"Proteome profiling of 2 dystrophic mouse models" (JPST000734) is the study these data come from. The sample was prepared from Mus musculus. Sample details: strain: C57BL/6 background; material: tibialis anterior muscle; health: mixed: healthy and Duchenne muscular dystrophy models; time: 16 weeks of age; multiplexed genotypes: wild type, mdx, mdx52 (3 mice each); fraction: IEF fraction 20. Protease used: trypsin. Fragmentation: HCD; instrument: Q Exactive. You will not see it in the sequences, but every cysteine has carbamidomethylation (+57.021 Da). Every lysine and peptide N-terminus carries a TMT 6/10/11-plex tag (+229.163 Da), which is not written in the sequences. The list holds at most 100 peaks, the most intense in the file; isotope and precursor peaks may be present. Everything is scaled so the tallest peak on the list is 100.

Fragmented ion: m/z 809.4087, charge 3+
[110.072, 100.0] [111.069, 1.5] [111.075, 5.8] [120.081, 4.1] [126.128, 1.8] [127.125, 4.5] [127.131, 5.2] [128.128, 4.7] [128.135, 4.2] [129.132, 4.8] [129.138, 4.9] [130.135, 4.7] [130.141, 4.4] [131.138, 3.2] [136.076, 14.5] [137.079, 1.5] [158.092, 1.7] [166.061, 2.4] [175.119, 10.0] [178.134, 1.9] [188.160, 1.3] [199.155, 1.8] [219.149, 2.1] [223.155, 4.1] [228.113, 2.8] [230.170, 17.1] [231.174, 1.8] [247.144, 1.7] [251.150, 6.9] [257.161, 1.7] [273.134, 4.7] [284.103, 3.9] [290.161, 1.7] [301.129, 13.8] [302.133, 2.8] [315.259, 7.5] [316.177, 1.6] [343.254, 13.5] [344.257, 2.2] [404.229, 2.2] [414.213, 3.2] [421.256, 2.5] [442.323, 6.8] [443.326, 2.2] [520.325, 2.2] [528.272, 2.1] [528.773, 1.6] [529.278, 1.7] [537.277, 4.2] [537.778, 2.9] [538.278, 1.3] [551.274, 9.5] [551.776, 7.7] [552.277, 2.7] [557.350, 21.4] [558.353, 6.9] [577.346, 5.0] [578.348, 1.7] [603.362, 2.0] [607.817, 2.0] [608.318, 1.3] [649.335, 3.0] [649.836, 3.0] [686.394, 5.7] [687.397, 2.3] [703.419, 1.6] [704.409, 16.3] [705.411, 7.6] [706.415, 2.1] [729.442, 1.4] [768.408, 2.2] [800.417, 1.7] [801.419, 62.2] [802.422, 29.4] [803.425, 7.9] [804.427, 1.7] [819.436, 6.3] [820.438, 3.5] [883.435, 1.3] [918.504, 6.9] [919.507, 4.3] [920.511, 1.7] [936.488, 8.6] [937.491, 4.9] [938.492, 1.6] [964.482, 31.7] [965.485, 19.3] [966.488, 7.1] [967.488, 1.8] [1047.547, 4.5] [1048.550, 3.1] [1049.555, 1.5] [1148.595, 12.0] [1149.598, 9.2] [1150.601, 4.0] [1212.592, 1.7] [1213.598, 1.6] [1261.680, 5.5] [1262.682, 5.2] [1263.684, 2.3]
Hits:
* IVDEDYHLTEVDTM(ox)VFVR 0.99
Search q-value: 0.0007 | Source protein: Myosin light chain kinase 2, skeletal/cardiac muscle (Mylk2, Q8VCR8) | Location: 388-405 | Precursor neutral mass: 2425.204 Da | Order not fixed by the main ion series: T9-V11, T13-M14, F16-V17
Peak identities: imm. H 110.072, imm. H M+1 111.075, imm. F 120.081, tag reporter 126.128, tag reporter 127.125, tag reporter 127.131, tag reporter 128.128, tag reporter 128.135, tag reporter 129.132, tag reporter 129.138, tag reporter 130.135, tag reporter 130.141, tag reporter 131.138, imm. Y 136.076, imm. Y M+1 137.079, y1-NH3 158.092, y1 175.119, internal-VF-CO 219.149, internal-HL-CO 223.155, intact tag 230.170, intact tag M+1 231.174, internal-VF 247.144, internal-HL 251.150, y2-NH3 257.161, internal-YH-CO 273.134, internal-YH 301.129, internal-YH M+1 302.133, a1 315.259, b1 343.254, b1 M+1 344.257, y3-NH3 404.229, internal-YHL 414.213, y3 421.256, b2 442.323, b2 M+1 443.326, y4 520.325, b7^2+ 551.274, b7^2+ M+1 551.776, b7^2+ M+2 552.277, b3 557.350, b3 M+1 558.353, y5-CH4SO 603.362, b8^2+ 607.817, b8^2+ M+1 608.318, b9-H2O^2+ 649.335, b9-H2O^2+ M+1 649.836, b4 686.394, b4 M+1 687.397, y6-CH4SO 704.409, y6-CH4SO M+1 705.411, y6-CH4SO M+2 706.415, y6 768.408, b5 801.419, b5 M+1 802.422, b5 M+2 803.425, b5 M+3 804.427, y7-CH4SO 819.436, y7-CH4SO M+1 820.438, y7 883.435, y8-CH4SO 918.504, y8-CH4SO M+1 919.507, y8-CH4SO M+2 920.511, a6 936.488, a6 M+1 937.491, a6 M+2 938.492, b6 964.482, b6 M+1 965.485, b6 M+2 966.488, b6 M+3 967.488, y9-CH4SO 1047.547, y9-CH4SO M+1 1048.550, y9-CH4SO M+2 1049.555, y10-CH4SO 1148.595, y10-CH4SO M+1 1149.598, y10-CH4SO M+2 1150.601, y10 1212.592, y10 M+1 1213.598, y11-CH4SO 1261.680, y11-CH4SO M+1 1262.682, y11-CH4SO M+2 1263.684